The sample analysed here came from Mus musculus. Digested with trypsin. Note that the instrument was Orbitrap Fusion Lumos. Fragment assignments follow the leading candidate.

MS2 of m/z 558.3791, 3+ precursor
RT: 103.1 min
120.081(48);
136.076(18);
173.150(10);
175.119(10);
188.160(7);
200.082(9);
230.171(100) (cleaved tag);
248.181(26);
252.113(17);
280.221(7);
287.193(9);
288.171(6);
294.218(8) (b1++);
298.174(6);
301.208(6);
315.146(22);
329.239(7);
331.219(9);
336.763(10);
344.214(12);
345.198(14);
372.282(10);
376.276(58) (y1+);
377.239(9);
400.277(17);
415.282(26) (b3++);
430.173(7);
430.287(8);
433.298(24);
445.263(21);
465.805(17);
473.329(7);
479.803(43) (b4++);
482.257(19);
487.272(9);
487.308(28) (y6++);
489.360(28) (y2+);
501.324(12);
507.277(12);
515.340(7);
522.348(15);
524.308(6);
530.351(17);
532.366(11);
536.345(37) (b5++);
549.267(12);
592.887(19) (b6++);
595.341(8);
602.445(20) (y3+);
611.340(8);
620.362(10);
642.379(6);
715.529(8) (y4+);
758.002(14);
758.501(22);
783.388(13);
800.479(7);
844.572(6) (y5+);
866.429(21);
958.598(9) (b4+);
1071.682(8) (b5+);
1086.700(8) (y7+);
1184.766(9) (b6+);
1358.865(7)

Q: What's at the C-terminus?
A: Lysine, symbol K.

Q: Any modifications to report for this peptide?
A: Yes, the following: a TMT 6/10/11-plex tag on the N-terminus, a TMT 6/10/11-plex tag on K1 and a TMT 6/10/11-plex tag on K8.

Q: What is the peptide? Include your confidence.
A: (+229.16)-K(+229.16)LEELLIK(+229.16)
Confidence: 99%
Next best: none found

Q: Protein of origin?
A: Transcription elongation factor SPT6 (Supt6h, Q62383), residues 1442 to 1449 (not unique: other genes encoding it, 1).